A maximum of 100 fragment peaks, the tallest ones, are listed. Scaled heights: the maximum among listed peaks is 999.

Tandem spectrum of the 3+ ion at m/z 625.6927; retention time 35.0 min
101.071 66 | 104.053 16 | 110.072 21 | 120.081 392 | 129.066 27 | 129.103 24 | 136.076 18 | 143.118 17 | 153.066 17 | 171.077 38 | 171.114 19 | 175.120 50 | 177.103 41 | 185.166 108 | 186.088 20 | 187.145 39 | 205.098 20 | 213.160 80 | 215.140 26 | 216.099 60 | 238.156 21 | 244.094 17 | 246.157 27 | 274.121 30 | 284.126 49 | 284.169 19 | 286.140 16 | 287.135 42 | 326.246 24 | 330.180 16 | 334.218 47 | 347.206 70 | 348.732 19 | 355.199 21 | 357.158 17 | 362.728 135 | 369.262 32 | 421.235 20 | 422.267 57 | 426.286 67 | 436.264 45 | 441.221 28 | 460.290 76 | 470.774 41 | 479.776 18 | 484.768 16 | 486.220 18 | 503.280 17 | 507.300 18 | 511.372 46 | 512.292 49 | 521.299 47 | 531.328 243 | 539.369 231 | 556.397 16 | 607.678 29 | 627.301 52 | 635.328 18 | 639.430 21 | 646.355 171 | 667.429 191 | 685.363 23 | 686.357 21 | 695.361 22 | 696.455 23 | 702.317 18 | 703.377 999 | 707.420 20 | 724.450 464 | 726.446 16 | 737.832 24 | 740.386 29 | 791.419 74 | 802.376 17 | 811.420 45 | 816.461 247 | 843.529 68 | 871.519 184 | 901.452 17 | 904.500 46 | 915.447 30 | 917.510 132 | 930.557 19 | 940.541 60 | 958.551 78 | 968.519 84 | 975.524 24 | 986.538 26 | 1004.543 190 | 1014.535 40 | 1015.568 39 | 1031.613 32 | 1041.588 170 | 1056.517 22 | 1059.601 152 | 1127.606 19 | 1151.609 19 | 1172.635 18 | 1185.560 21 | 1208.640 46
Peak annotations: 175.12 -> y1+, 246.16 -> y2+, 347.21 -> y3+, 460.29 -> y4+, 531.33 -> y5+, 646.36 -> y6+, 703.38 -> y7+, 816.46 -> y8+, 917.51 -> y9+, 1004.54 -> y10+, 1151.61 -> y11+, 1208.64 -> y12+, 369.26 -> b3+, 426.29 -> b4+, 539.37 -> b5+, 667.43 -> b6+, 334.22 -> b6++, 724.45 -> b7+, 362.73 -> b7++, 871.52 -> b8+, 436.26 -> b8++, 958.55 -> b9+, 479.78 -> b9++, 1059.60 -> b10+, 330.18 -> y3-NH3+, 685.36 -> y7-H2O+, 986.54 -> y10-H2O+, 707.42 -> b7-NH3+, 940.54 -> b9-H2O+, 470.77 -> b9-H2O++, 1041.59 -> b10-H2O+, 521.30 -> b10-H2O++, 511.37 -> a5+, 639.43 -> a6+, 696.46 -> a7+, 843.53 -> a8+, 930.56 -> a9+, 143.12 -> int(LG-CO), 171.11 -> int(LG), 177.10 -> int(GF-CO), 185.17 -> int(VL-CO), 186.09 -> int(QG), 187.15 -> int(TL-CO), 205.10 -> int(GF), 213.16 -> int(VL), 215.14 -> int(TL), 244.09 -> int(GDA), 286.14 -> int(LGD), 101.07 -> imm. Q, 120.08 -> imm. F
Rank 1: RVLGIQGFSTLGDALTAR (0.99)
Mods: none
Chemical formula: C82H139N25O25
Monoisotopic mass: 1874.0374 Da
Precursor error: +10.1 ppm
Cleavages seen: 15 of 17
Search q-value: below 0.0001
Protein: Pyridine nucleotide-disulfide oxidoreductase (DVU_3212, Q726E1)
Observed mass: 1874.056 Da
Probable second peptide in the scan: TNALASMENMALWHER/3 at m/z 625.30, with 216.10 -> b2+, 287.14 -> b3+, 441.22 -> y3+, 627.30 -> y4+, 740.39 -> y5+, 811.42 -> y6+, 1056.52 -> y8+, 1185.56 -> y9+

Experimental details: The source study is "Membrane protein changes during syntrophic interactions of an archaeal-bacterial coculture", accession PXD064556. The study's record names Nitratidesulfovibrio vulgaris str. Hildenborough and Methanococcus maripaludis S2. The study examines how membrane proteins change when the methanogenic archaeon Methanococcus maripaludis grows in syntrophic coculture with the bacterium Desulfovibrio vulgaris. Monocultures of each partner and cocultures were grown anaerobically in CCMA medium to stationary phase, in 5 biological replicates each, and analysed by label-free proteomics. Experimental condition: material: whole cells; medium: CCMA medium, anaerobic, 37 °C; time: stationary phase. Digestion: trypsin. Mass spectrometer: Orbitrap Exploris 480. Fragmentation method: HCD.